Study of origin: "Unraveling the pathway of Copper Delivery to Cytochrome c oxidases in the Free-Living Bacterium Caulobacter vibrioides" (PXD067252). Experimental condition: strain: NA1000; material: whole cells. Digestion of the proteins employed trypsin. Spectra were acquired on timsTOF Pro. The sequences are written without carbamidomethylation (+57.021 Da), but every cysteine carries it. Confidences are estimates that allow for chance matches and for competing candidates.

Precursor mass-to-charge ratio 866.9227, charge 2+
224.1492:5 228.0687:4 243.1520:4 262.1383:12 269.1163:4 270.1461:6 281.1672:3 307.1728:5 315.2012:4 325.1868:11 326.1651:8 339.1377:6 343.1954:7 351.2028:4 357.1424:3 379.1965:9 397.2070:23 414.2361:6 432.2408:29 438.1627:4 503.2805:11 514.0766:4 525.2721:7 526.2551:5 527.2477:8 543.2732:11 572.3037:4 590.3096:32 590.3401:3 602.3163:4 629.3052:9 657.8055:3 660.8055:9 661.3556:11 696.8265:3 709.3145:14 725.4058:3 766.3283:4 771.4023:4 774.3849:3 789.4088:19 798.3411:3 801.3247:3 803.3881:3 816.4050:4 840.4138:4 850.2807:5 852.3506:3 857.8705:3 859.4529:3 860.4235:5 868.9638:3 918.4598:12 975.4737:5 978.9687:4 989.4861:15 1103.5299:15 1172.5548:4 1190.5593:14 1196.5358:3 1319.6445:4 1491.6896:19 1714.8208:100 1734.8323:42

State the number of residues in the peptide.
17 residues.

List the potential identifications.
QLTAESNAEQASAGLDK - almost certain

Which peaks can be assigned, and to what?
262.1383 → y2
315.2012 → a3
325.1868 → b3-H2O
326.1651 → b3-NH3
343.1954 → b3
397.2070 → b4-NH3
414.2361 → b4
432.2408 → y4
503.2805 → y5
525.2721 → b5-H2O
526.2551 → b5-NH3
543.2732 → b5
572.3037 → y6-H2O
590.3096 → y6
661.3556 → y7
771.4023 → y8-H2O
789.4088 → y8
918.4598 → y9
989.4861 → y10
1103.5299 → y11
1172.5548 → y12-H2O
1190.5593 → y12
1491.6896 → y15

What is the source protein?
2-oxo-4-hydroxy-4-carboxy-5-ureidoimidazoline decarboxylase (CCNA_02689, A0A0H3CCU1), residues 85 to 101.

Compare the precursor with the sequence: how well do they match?
The expected m/z is 866.9210, making the error +1.9 ppm.

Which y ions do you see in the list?
y2, y4, y5, y6, y7, y8, y9, y10, y11, y12 and y15.

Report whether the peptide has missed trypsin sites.
There are none.